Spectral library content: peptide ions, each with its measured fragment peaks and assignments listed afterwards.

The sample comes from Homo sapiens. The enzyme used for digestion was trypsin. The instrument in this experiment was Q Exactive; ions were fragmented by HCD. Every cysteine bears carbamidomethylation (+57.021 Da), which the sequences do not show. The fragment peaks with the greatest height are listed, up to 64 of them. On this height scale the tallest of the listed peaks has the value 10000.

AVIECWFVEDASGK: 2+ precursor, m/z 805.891
mz = 120.082, ab = 2012, annotation = F immonium
mz = 129.103, ab = 2937, annotation = y1-H2O
mz = 133.045, ab = 831, annotation = C(cam) immonium
mz = 136.077, ab = 1717
mz = 143.120, ab = 4305, annotation = a2
mz = 147.115, ab = 1471, annotation = y1
mz = 159.093, ab = 846, annotation = W immonium
mz = 171.115, ab = 5425, annotation = b2
mz = 175.121, ab = 10000
mz = 186.089, ab = 1660
mz = 201.125, ab = 1210
mz = 201.466, ab = 3276
mz = 201.514, ab = 1827
mz = 201.591, ab = 2270
mz = 201.639, ab = 1464
mz = 204.137, ab = 886, annotation = y2
mz = 215.143, ab = 1362
mz = 229.121, ab = 881
mz = 243.139, ab = 2778
mz = 282.185, ab = 1016
mz = 284.200, ab = 2021, annotation = b3
mz = 291.166, ab = 1529, annotation = y3
mz = 333.158, ab = 832
mz = 362.207, ab = 1526, annotation = y4
mz = 403.166, ab = 1077, annotation = int(IEC)
mz = 413.240, ab = 1045, annotation = b4
mz = 416.202, ab = 1373
mz = 434.211, ab = 1253
mz = 477.245, ab = 1750
mz = 520.249, ab = 867
mz = 529.281, ab = 1459
mz = 545.266, ab = 916
mz = 557.338, ab = 2298
mz = 606.276, ab = 3425, annotation = y6
mz = 705.351, ab = 3781, annotation = y7
mz = 713.394, ab = 930
mz = 752.896, ab = 960
mz = 753.402, ab = 999
mz = 761.914, ab = 4072
mz = 762.406, ab = 2744
mz = 774.912, ab = 1190
mz = 775.417, ab = 1348
mz = 777.411, ab = 946
mz = 783.931, ab = 6416
mz = 788.402, ab = 1475
mz = 796.939, ab = 3819
mz = 797.438, ab = 4710
mz = 798.430, ab = 1633
mz = 852.416, ab = 5624, annotation = y8
mz = 934.482, ab = 2894
mz = 935.472, ab = 1020
mz = 968.504, ab = 848
mz = 1038.501, ab = 3742, annotation = y9
mz = 1047.561, ab = 2247
mz = 1083.543, ab = 1085
mz = 1118.574, ab = 1041
mz = 1184.597, ab = 1525
mz = 1198.531, ab = 3699, annotation = y10
mz = 1313.629, ab = 993
mz = 1327.592, ab = 2708, annotation = y11
mz = 1408.812, ab = 2295
mz = 1409.736, ab = 1666
mz = 1436.741, ab = 2545
mz = 1440.620, ab = 1046
Reliability: firm, 99%

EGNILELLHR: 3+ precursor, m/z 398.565
mz = 84.045, ab = 1362, annotation = E-H2O immonium
mz = 84.082, ab = 723
mz = 86.097, ab = 10000, annotation = L/I immonium
mz = 87.056, ab = 369, annotation = N immonium
mz = 88.040, ab = 389
mz = 102.056, ab = 1309, annotation = a1
mz = 110.073, ab = 579, annotation = H immonium
mz = 120.082, ab = 806
mz = 129.104, ab = 637
mz = 130.089, ab = 343
mz = 136.077, ab = 327
mz = 141.069, ab = 495
mz = 143.120, ab = 599
mz = 147.115, ab = 525
mz = 155.120, ab = 331
mz = 156.596, ab = 341, annotation = y2++
mz = 169.063, ab = 1227, annotation = b2-H2O
mz = 171.115, ab = 553
mz = 172.074, ab = 274, annotation = int(GN)
mz = 175.121, ab = 1729, annotation = y1
mz = 183.116, ab = 786
mz = 183.152, ab = 456
mz = 187.110, ab = 3425
mz = 199.183, ab = 628
mz = 200.143, ab = 517, annotation = int(NI-CO)
mz = 211.147, ab = 526
mz = 211.973, ab = 380
mz = 213.138, ab = 400, annotation = y3++
mz = 215.105, ab = 954
mz = 215.145, ab = 1230
mz = 228.136, ab = 268, annotation = int(NI)
mz = 243.135, ab = 1493, annotation = int(LE)
mz = 260.201, ab = 852
mz = 269.680, ab = 783, annotation = y4++
mz = 283.107, ab = 2057, annotation = b3-H2O
mz = 312.182, ab = 1665, annotation = y2
mz = 324.233, ab = 349
mz = 325.195, ab = 2820, annotation = y5-H2O++
mz = 334.204, ab = 920, annotation = y5++
mz = 351.168, ab = 1077
mz = 352.176, ab = 257
mz = 353.226, ab = 371
mz = 356.226, ab = 314
mz = 368.195, ab = 964
mz = 382.963, ab = 356
mz = 390.745, ab = 1564, annotation = y6++
mz = 396.199, ab = 326
mz = 425.266, ab = 1509, annotation = y3
mz = 437.300, ab = 290
mz = 453.230, ab = 886
mz = 464.261, ab = 608
mz = 470.341, ab = 1508
mz = 474.308, ab = 348
mz = 538.353, ab = 2405, annotation = y4
mz = 564.266, ab = 253
mz = 582.275, ab = 1005
mz = 583.438, ab = 1687
mz = 649.392, ab = 448, annotation = y5-H2O
mz = 667.394, ab = 2051, annotation = y5
mz = 677.385, ab = 344
mz = 682.399, ab = 291
mz = 780.481, ab = 510, annotation = y6
mz = 781.473, ab = 259
mz = 790.456, ab = 271
Reliability: firm, 99%

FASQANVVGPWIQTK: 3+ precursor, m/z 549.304
mz = 120.082, ab = 9761, annotation = F immonium
mz = 127.087, ab = 2115
mz = 129.067, ab = 1366
mz = 129.103, ab = 3659, annotation = y1-H2O
mz = 130.067, ab = 4400
mz = 130.088, ab = 1589, annotation = y1-NH3
mz = 136.077, ab = 5158
mz = 141.104, ab = 3669
mz = 143.120, ab = 3850
mz = 147.114, ab = 2847, annotation = y1
mz = 155.084, ab = 1500
mz = 159.095, ab = 2328, annotation = W immonium
mz = 169.100, ab = 4527
mz = 170.062, ab = 3497
mz = 171.115, ab = 2715
mz = 173.130, ab = 2660
mz = 175.122, ab = 3889
mz = 183.152, ab = 1391
mz = 191.120, ab = 1711, annotation = a2
mz = 197.131, ab = 1234
mz = 201.127, ab = 2973
mz = 215.142, ab = 1428
mz = 216.101, ab = 1591
mz = 219.115, ab = 1683, annotation = b2
mz = 240.099, ab = 1950
mz = 258.149, ab = 1760
mz = 284.144, ab = 1502
mz = 306.158, ab = 1557
mz = 332.166, ab = 1361
mz = 341.164, ab = 2739, annotation = int(GPW)
mz = 353.220, ab = 1255, annotation = int(VVGP)
mz = 358.211, ab = 1451, annotation = y3-H2O
mz = 359.200, ab = 2048, annotation = y3-NH3
mz = 376.224, ab = 2291, annotation = y3
mz = 386.725, ab = 3951, annotation = y6++
mz = 405.229, ab = 3227
mz = 415.232, ab = 1392, annotation = y7++
mz = 434.210, ab = 1383, annotation = b4
mz = 435.270, ab = 1793
mz = 489.310, ab = 3172, annotation = y4
mz = 500.259, ab = 1442
mz = 504.300, ab = 1316
mz = 505.250, ab = 1711, annotation = b5
mz = 528.323, ab = 7075
mz = 602.258, ab = 2141, annotation = b6-NH3
mz = 619.291, ab = 5392, annotation = b6
mz = 627.395, ab = 4947
mz = 648.311, ab = 1456
mz = 664.336, ab = 1349
mz = 675.395, ab = 3086, annotation = y5
mz = 701.336, ab = 2189, annotation = b7-NH3
mz = 718.360, ab = 3480, annotation = b7
mz = 719.374, ab = 1277
mz = 726.459, ab = 4030
mz = 727.452, ab = 1436
mz = 766.357, ab = 3717
mz = 767.371, ab = 1225
mz = 772.445, ab = 4006, annotation = y6
mz = 829.468, ab = 10000, annotation = y7
mz = 882.446, ab = 1507
mz = 926.571, ab = 1581
mz = 928.531, ab = 3126, annotation = y8
mz = 929.427, ab = 5626
mz = 1000.469, ab = 3437
Reliability: firm, 99%

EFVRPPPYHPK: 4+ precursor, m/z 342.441
mz = 98.061, ab = 1104
mz = 102.056, ab = 1333, annotation = a1
mz = 110.073, ab = 9902, annotation = H immonium
mz = 112.088, ab = 3972, annotation = R-NH3 immonium
mz = 113.588, ab = 951
mz = 115.088, ab = 652
mz = 120.082, ab = 10000, annotation = F immonium
mz = 126.056, ab = 1080
mz = 129.103, ab = 2930, annotation = y1-H2O
mz = 130.087, ab = 1076, annotation = y1-NH3
mz = 136.077, ab = 684, annotation = Y immonium
mz = 138.067, ab = 610
mz = 147.115, ab = 2583, annotation = y1
mz = 162.115, ab = 2849
mz = 175.121, ab = 1011
mz = 176.113, ab = 1787
mz = 183.115, ab = 748
mz = 185.105, ab = 5479
mz = 186.092, ab = 1022
mz = 191.118, ab = 577, annotation = y3++
mz = 195.118, ab = 1094
mz = 202.129, ab = 918
mz = 211.650, ab = 2612
mz = 219.150, ab = 617
mz = 225.647, ab = 841
mz = 226.158, ab = 2102, annotation = y2-H2O
mz = 231.116, ab = 7598
mz = 235.122, ab = 1455, annotation = int(HP)
mz = 237.137, ab = 771
mz = 239.154, ab = 2573
mz = 244.169, ab = 8135, annotation = y2
mz = 249.126, ab = 687, annotation = a2
mz = 254.164, ab = 6509, annotation = int(RP)
mz = 256.181, ab = 2115, annotation = int(VR)
mz = 257.646, ab = 1427, annotation = b4-H2O++
mz = 259.111, ab = 992, annotation = b2-H2O
mz = 272.177, ab = 833
mz = 282.159, ab = 1059
mz = 301.133, ab = 1898, annotation = int(YH)
mz = 321.178, ab = 1748, annotation = y5++
mz = 330.189, ab = 1105
mz = 331.191, ab = 2856, annotation = y8+++
mz = 345.207, ab = 672
mz = 353.236, ab = 2463, annotation = int(VRP)
mz = 358.177, ab = 967, annotation = b3-H2O
mz = 360.033, ab = 1481
mz = 360.695, ab = 785
mz = 363.219, ab = 825, annotation = y3-H2O
mz = 364.214, ab = 1060, annotation = y9+++
mz = 369.704, ab = 4514, annotation = y6++
mz = 381.228, ab = 2111, annotation = y3
mz = 398.186, ab = 3684, annotation = int(PYH)
mz = 403.247, ab = 629, annotation = int(FVR)
mz = 406.894, ab = 1924
mz = 418.234, ab = 1376, annotation = y7++
mz = 467.247, ab = 853
mz = 495.241, ab = 1865, annotation = int(PPYH)
mz = 496.264, ab = 670
mz = 514.283, ab = 3389, annotation = b4-H2O
mz = 544.292, ab = 2329, annotation = y4
mz = 611.335, ab = 1648, annotation = b5-H2O
mz = 641.350, ab = 6245, annotation = y5
mz = 710.405, ab = 615
mz = 738.401, ab = 2277, annotation = y6
Reliability: firm, 99%

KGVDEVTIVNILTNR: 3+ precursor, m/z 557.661
mz = 120.082, ab = 10000
mz = 129.103, ab = 4008
mz = 136.078, ab = 2023
mz = 141.103, ab = 3136
mz = 145.098, ab = 1947
mz = 147.114, ab = 2219
mz = 169.099, ab = 4968, annotation = b2-NH3
mz = 169.130, ab = 1021
mz = 173.094, ab = 1521
mz = 173.128, ab = 959
mz = 175.121, ab = 3857, annotation = y1
mz = 183.150, ab = 1788
mz = 185.166, ab = 1791
mz = 200.141, ab = 1314
mz = 201.125, ab = 4742
mz = 211.146, ab = 1203
mz = 214.120, ab = 1908
mz = 228.137, ab = 1729
mz = 229.122, ab = 2345
mz = 235.109, ab = 4160
mz = 240.137, ab = 4269
mz = 245.078, ab = 1233
mz = 260.197, ab = 1291
mz = 263.104, ab = 1246
mz = 282.178, ab = 1041
mz = 387.280, ab = 979
mz = 390.213, ab = 3245, annotation = y3
mz = 408.233, ab = 1566
mz = 420.220, ab = 1133
mz = 468.251, ab = 1314
mz = 488.327, ab = 1758
mz = 503.300, ab = 7084, annotation = y4
mz = 529.273, ab = 1507, annotation = b5
mz = 530.306, ab = 1458
mz = 533.315, ab = 4172
mz = 534.309, ab = 2300
mz = 616.373, ab = 2823, annotation = y5
mz = 628.338, ab = 1855, annotation = b6
mz = 646.389, ab = 2684
mz = 651.395, ab = 3710
mz = 660.367, ab = 1127
mz = 671.328, ab = 1299
mz = 703.406, ab = 2290
mz = 704.418, ab = 3098
mz = 711.372, ab = 1989, annotation = b7-H2O
mz = 713.381, ab = 1649
mz = 729.373, ab = 4309, annotation = b7
mz = 730.428, ab = 7270, annotation = y6
mz = 761.420, ab = 4366
mz = 762.414, ab = 1757
mz = 789.442, ab = 1833
mz = 815.448, ab = 2744
mz = 824.477, ab = 1102
mz = 829.502, ab = 1636, annotation = y7
mz = 842.470, ab = 5557, annotation = b8
mz = 843.463, ab = 1436
mz = 851.486, ab = 2561
mz = 874.499, ab = 2930
mz = 888.502, ab = 2193
mz = 941.518, ab = 2884
mz = 945.553, ab = 3663
mz = 962.541, ab = 978
mz = 1016.566, ab = 2524
mz = 1056.590, ab = 1258
Reliability: firm, 99%